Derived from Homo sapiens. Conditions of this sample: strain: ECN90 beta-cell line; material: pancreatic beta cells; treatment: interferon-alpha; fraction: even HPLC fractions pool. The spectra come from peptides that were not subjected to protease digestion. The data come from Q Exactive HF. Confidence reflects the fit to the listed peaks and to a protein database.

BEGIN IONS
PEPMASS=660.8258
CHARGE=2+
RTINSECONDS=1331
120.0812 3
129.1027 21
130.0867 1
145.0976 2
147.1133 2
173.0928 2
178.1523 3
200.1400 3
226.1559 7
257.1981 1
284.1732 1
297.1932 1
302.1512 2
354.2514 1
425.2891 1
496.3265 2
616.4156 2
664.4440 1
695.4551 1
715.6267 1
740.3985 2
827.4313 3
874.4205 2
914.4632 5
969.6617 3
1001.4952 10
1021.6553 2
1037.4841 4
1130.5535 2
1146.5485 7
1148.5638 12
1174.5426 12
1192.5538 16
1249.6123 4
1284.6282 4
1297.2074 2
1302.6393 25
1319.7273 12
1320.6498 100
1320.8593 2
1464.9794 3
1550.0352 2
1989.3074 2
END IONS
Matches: {"ATFSSSHRYHK": "99%"}
Modified residues: none; Theoretical neutral mass: 1319.6371 Da; Intensity explained: 67%; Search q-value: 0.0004; Stretches of unproven order: H7-R8
Ions assigned: imm F at 120.0812; y1-H2O at 129.1027; y1-NH3 at 130.0867; a2 at 145.0976; y1 at 147.1133; b2 at 173.0928; y2 at 284.1732; b3-H2O at 302.1512; y5 at 740.3985; y6 at 827.4313; b8 at 874.4205; y7 at 914.4632; y8 at 1001.4952; b9 at 1037.4841; y9-H2O at 1130.5535; a10 at 1146.5485; y9 at 1148.5638; b10 at 1174.5426; y10 at 1249.6123; precursor at 1320.6498